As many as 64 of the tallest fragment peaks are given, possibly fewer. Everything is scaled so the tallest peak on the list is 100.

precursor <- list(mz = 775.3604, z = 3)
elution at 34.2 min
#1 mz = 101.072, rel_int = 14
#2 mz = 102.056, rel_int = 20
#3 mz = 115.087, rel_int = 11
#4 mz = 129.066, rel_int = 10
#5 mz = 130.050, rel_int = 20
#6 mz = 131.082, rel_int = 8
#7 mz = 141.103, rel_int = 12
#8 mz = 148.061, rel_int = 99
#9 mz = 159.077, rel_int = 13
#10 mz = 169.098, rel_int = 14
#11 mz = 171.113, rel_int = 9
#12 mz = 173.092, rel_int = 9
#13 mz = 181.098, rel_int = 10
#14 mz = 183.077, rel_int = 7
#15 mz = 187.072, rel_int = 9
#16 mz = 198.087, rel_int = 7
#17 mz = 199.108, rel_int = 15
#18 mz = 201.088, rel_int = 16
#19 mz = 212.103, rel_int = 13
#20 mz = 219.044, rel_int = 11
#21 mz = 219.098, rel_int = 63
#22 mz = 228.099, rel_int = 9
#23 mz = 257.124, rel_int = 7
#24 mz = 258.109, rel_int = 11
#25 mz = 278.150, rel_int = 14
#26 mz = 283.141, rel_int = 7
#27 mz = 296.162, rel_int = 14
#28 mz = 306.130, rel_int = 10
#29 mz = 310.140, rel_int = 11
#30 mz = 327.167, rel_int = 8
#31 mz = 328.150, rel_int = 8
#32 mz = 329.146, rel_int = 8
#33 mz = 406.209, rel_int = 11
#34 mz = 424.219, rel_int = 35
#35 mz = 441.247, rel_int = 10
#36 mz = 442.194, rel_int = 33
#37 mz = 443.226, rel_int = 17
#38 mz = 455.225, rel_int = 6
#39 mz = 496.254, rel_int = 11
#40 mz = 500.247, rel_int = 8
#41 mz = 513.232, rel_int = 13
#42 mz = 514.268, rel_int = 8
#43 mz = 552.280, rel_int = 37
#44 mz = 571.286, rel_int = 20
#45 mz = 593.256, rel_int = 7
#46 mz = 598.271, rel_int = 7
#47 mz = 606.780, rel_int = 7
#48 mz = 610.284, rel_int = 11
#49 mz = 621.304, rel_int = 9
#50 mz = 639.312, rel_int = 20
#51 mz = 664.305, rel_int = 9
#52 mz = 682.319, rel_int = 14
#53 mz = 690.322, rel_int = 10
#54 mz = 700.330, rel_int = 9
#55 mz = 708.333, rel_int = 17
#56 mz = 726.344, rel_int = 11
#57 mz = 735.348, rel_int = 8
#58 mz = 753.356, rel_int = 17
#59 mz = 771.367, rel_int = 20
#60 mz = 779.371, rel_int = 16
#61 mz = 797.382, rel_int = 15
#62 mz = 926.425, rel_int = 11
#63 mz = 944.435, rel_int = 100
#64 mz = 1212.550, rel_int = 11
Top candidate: EAK[GG]AGEAPTENPAPPTQQSSAE, 0.99
Calculated mass: 2323.0564 Da
Precursor error: +1.3 ppm
Share of listed intensity explained: 85%
From protein: Y-box-binding protein 3 (YBX3, P16989)
Position in protein: 351-372
Organism: Homo sapiens
Observed mass: 2323.059 Da
Matched peaks: [(148.061, "y1"), (219.098, "y2"), (306.130, "y3"), (944.435, "y9"), (201.088, "b2"), (443.226, "b3"), (514.268, "b4"), (571.286, "b5"), (700.330, "b6"), (771.367, "b7"), (1212.550, "b11"), (606.780, "b11^2+"), (130.050, "y1-H2O"), (926.425, "y9-H2O"), (183.077, "b2-H2O"), (496.254, "b4-H2O"), (682.319, "b6-H2O"), (753.356, "b7-H2O"), (598.271, "b11-NH3^2+"), (779.371, "b15-NH3^2+"), (102.056, "a1"), (173.092, "a2"), (129.066, "int. AG"), (131.082, "int. SA-CO"), (141.103, "int. AP-CO"), (159.077, "int. SA"), (169.098, "int. AP"), (171.113, "int. PT-CO"), (181.098, "int. PT-H2O"), (187.072, "int. GE"), (199.108, "int. PT"), (212.103, "int. NP"), (257.124, "int. QQ"), (258.109, "int. AGE"), (278.150, "int. PPT-H2O"), (283.141, "int. NPA"), (296.162, "int. PPT"), (310.140, "int. PTE-H2O"), (327.167, "int. PTQ"), (328.150, "int. PTE"), (329.146, "int. AGEA"), (424.219, "int. PPTQ"), (442.194, "int. PTEN"), (455.225, "int. PTQQ"), (500.247, "int. K[GG]AGE"), (552.280, "int. PPTQQ"), (610.284, "int. PTENPA"), (639.312, "int. PPTQQS"), (101.072, "immonium Q")]

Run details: Species: Homo sapiens. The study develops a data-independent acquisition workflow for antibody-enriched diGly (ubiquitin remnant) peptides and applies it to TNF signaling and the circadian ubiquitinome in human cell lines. The sample: strain: U2OS; material: cells; treatment: MG132 (proteasome inhibitor); dose: 10 µM; time: 4 h; medium: DMEM with 10% fetal bovine serum; extract: diGly (K-ε-GG) antibody enrichment; fraction: pool P2. The proteins were cleaved with trypsin. Instrument: Q Exactive (fragmentation by HCD).